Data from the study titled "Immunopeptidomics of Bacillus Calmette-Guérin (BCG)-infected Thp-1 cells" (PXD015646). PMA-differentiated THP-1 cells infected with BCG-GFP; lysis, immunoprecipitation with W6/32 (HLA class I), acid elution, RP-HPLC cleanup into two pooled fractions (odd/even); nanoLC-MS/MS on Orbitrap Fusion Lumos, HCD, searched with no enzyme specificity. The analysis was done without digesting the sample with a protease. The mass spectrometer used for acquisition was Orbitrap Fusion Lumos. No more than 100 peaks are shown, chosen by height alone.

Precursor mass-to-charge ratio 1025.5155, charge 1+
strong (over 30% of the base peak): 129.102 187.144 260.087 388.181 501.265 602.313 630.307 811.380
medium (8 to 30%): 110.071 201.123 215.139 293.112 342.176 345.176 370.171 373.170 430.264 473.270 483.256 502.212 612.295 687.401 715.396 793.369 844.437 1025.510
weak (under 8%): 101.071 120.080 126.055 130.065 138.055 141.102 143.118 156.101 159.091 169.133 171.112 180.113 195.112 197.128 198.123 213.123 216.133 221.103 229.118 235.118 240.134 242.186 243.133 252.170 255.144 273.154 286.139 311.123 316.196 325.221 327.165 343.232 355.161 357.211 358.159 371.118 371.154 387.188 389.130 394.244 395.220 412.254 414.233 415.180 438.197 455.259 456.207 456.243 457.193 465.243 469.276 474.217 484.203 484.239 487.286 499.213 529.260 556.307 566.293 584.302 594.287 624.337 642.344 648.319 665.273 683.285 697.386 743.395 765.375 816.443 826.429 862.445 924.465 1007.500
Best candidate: TIKSGDLEY
Estimated confidence: 0.99
Molecular formula: C45H72N10O17
Theoretical neutral mass: 1024.5077 Da
Error: +0.5 ppm
Explained intensity: 44%
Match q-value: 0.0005
Protein match: C1GALT1-specific chaperone 1 (C1GALT1C1, Q96EU7)
Protein positions: 172-180
Neutral mass: 1024.508 Da
Residues the ladder does not order: none
Identified fragments: 811.380 y(7), 187.144 a(2), 388.181 internal KSGD, 602.313 b(6), 260.087 internal SGD, 1025.510 precursor, 430.264 b(4), 373.170 internal SGDL, 844.437 b(8), 715.396 b(7), 687.401 a(7), 215.139 b(2), 293.112 y(2)-H2O, 793.369 y(7)-H2O, 584.302 b(6)-H2O, 487.286 b(5), 412.254 b(4)-H2O, 1007.500 precursor-H2O, 415.180 internal GDLE, 273.154 internal KSG, 286.139 internal GDL, 343.232 b(3), 816.443 a(8), 924.465 y(8), 697.386 b(7)-H2O, 469.276 b(5)-H2O, 826.429 b(8)-H2O, 255.144 internal KSG-H2O, 683.285 y(6), 311.123 y(2), 665.273 y(6)-H2O, 358.159 internal DLE